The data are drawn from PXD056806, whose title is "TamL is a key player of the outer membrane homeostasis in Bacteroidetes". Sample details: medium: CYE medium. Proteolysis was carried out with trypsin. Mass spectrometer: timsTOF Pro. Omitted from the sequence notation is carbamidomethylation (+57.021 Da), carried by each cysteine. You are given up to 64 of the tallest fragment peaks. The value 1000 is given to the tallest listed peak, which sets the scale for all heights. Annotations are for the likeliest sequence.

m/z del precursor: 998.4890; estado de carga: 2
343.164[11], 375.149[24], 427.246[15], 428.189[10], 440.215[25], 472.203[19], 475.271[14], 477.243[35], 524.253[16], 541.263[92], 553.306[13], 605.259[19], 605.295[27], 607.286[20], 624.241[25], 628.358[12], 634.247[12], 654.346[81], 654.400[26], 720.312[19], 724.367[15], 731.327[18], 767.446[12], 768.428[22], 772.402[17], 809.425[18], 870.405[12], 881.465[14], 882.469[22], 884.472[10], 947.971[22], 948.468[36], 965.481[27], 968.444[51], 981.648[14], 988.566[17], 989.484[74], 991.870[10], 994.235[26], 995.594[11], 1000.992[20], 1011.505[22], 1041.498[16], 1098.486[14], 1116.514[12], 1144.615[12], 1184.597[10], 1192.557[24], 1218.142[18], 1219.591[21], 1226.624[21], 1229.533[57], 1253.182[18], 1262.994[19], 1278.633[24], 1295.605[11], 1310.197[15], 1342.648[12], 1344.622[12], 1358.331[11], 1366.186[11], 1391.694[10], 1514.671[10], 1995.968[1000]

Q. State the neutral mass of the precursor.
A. (m/z − 1.00728) × 2 = 1994.963 Da.

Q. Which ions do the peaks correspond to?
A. 605.295 (y5), 720.312 (y6), 968.444 (y8), 1229.533 (y10), 1342.648 (y11), 947.971 (y16²⁺), 541.263 (b5), 654.346 (b6), 767.446 (b7), 881.465 (b8), 1391.694 (b12), 1098.486 (y9-NH3), 1011.505 (b9-NH3), 989.484 (precursor-H2O²⁺), 1995.968 (precursor), 343.164 (int. NID), 440.215 (int. PNID), 948.468 (y16²⁺ M+1)

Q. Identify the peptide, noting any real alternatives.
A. TPNIDIINFTFDESVDR (99%)